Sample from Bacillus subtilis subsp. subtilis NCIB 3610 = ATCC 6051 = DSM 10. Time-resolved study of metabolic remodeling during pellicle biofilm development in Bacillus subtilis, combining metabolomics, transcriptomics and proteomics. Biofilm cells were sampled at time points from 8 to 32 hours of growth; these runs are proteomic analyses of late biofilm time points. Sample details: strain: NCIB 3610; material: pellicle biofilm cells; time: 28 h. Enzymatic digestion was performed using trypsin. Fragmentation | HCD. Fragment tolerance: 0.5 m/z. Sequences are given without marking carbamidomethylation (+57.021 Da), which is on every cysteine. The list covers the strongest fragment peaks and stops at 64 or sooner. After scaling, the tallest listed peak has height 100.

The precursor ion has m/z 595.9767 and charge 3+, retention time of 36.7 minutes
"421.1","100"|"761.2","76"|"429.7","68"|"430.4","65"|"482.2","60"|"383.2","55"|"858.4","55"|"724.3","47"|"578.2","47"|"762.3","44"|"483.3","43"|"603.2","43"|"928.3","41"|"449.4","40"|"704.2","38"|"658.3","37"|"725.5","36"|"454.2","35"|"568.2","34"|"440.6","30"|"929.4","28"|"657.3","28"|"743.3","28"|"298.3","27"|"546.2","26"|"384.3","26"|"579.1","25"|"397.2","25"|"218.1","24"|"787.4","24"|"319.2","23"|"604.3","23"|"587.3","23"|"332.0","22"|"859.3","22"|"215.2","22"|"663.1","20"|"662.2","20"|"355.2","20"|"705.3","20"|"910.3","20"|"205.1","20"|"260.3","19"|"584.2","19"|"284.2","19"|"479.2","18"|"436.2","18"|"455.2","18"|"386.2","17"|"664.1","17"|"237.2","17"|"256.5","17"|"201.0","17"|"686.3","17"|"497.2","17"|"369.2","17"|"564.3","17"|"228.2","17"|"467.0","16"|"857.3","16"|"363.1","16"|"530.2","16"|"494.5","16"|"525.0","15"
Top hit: SGTHVLEFGPGTGNLTAK (99%)
Chemical formula: C78H124N22O26
Protein: Uncharacterized methyltransferase YrrT (yrrT, O32029)
Position in protein: 45-62
Taxon: Bacillus subtilis
Order taken from the database: S1-H4, N14-L15, A17-K18
What each peak is:
"421.1","100" ?|"761.2","76" y8|"429.7","68" y9++|"430.4","65" ?|"482.2","60" b5|"383.2","55" b4|"858.4","55" y9|"724.3","47" b7|"578.2","47" ?|"762.3","44" y8 isotope|"483.3","43" ?|"603.2","43" y6|"928.3","41" b9|"449.4","40" ?|"704.2","38" y7|"658.3","37" ?|"725.5","36" ?|"454.2","35" ?|"568.2","34" ?|"440.6","30" ?|"929.4","28" b9 isotope|"657.3","28" ?|"743.3","28" y8-H2O|"298.3","27" b6++|"546.2","26" y5|"384.3","26" ?|"579.1","25" ?|"397.2","25" ?|"218.1","24" y2|"787.4","24" ?|"319.2","23" y3|"604.3","23" ?|"587.3","23" ?|"332.0","22" ?|"859.3","22" y9 isotope|"215.2","22" ?|"663.1","20" ?|"662.2","20" ?|"355.2","20" ?|"705.3","20" y7 isotope|"910.3","20" b9-H2O|"205.1","20" ?|"260.3","19" ?|"584.2","19" ?|"284.2","19" ?|"479.2","18" ?|"436.2","18" b8++|"455.2","18" ?|"386.2","17" ?|"664.1","17" ?|"237.2","17" ?|"256.5","17" ?|"201.0","17" y2-NH3|"686.3","17" y7-H2O|"497.2","17" ?|"369.2","17" ?|"564.3","17" ?|"228.2","17" ?|"467.0","16" ?|"857.3","16" ?|"363.1","16" ?|"530.2","16" ?|"494.5","16" ?|"525.0","15" ?